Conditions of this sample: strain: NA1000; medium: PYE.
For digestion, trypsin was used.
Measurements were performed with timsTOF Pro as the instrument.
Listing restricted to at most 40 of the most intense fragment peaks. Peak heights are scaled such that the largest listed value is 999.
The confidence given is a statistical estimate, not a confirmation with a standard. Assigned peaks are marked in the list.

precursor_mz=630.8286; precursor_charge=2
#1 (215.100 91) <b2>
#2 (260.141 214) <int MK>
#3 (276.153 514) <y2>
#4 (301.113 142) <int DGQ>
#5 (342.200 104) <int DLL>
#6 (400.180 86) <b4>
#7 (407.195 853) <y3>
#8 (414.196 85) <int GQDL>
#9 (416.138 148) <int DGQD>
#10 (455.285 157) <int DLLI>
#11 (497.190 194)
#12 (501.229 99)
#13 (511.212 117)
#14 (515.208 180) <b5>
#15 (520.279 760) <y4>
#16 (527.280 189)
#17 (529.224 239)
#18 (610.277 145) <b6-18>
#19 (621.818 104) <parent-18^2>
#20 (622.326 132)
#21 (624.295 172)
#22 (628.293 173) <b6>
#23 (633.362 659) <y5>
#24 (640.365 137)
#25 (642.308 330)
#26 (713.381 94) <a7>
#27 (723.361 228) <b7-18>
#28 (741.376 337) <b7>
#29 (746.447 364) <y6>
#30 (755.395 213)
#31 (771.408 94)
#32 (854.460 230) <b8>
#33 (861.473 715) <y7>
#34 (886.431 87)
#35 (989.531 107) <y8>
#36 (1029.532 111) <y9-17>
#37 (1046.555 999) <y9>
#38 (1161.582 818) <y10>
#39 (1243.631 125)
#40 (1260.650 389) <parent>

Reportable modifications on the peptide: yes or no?
No reportable modification.

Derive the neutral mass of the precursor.
1259.643 Da, obtained as 2 × (m/z − 1.00728).

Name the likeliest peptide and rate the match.
VDGQDLLIMKE
Est. probability: 99%

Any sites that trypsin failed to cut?
1 skipped, after K10.

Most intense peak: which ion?
That's y9 at m/z 1046.555, in other words the last 9 residues (GQDLLIMKE), charge 1+.

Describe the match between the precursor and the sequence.
The computed m/z is 630.8288; the error is therefore -0.4 ppm.

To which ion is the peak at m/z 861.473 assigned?
The ion y7 gives the peak at m/z 861.473; it corresponds to the last 7 residues (DLLIMKE), charge 1+.